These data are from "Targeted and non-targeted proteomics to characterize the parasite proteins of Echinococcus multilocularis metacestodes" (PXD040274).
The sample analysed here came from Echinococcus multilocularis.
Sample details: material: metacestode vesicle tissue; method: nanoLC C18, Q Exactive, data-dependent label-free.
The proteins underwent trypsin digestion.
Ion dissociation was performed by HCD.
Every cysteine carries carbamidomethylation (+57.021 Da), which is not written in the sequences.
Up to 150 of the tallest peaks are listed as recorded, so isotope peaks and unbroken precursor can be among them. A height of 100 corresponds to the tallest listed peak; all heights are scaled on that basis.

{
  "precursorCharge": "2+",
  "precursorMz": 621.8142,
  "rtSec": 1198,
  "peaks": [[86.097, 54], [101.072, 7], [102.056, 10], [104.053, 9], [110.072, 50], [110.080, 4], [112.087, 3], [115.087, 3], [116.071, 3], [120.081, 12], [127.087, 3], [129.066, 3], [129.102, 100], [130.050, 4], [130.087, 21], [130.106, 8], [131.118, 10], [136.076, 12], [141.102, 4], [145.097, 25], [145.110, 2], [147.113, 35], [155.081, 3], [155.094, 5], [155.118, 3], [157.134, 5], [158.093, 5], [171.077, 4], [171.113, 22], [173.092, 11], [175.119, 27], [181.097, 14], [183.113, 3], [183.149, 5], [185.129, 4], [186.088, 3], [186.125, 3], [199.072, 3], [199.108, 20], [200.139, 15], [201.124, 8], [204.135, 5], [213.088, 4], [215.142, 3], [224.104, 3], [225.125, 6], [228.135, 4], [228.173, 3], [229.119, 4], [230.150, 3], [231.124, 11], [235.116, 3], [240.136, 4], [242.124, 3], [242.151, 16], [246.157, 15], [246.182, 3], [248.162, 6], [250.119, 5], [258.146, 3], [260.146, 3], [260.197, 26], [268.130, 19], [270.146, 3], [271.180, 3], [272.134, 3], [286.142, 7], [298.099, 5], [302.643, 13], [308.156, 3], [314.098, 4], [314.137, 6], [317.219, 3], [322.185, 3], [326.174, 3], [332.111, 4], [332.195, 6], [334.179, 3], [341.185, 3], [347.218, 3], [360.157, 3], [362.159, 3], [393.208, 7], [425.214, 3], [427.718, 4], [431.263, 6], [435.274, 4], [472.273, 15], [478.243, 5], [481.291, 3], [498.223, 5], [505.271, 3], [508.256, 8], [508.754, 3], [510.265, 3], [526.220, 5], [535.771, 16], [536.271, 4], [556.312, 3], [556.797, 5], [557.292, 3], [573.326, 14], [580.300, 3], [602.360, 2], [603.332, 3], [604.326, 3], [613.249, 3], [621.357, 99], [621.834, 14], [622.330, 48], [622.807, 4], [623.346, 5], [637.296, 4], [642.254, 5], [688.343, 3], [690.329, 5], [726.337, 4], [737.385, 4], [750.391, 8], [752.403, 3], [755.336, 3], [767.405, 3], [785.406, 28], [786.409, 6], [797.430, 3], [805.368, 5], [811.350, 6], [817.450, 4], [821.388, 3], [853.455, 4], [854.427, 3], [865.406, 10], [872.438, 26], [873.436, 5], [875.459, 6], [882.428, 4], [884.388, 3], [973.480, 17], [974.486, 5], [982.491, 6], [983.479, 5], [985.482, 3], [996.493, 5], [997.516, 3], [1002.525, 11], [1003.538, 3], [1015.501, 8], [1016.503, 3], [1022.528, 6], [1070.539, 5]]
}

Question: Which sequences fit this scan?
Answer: TAPTSPDTPDLK
Match confidence: confident
Competing matches: n/a

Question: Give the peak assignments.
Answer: 147.113 [y1], 260.197 [y2], 472.273 [y4], 573.326 [y5], 785.406 [y7], 393.208 [y7++], 872.438 [y8], 973.480 [y9], 1070.539 [y10], 535.771 [y10++], 173.092 [b2], 270.146 [b3], 129.102 [y1-H2O], 130.087 [y1-NH3], 854.427 [y8-H2O], 427.718 [y8-H2O++], 478.243 [y9-H2O++], 155.081 [b2-H2O], 145.097 [a2], 242.151 [a3], 268.130 [internal-PTS-H2O], 286.142 [internal-PTS], 314.137 [internal-PDT], 326.174 [internal-PDL], 498.223 [internal-PTSPD], 86.097 [imm. L/I], 130.106 [y1-H2O isotope], 536.271 [y10++ isotope], 786.409 [y7 isotope], 873.436 [y8 isotope], 974.486 [y9 isotope]

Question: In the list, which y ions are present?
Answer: y1, y2, y4, y5, y7, y8, y9 and y10.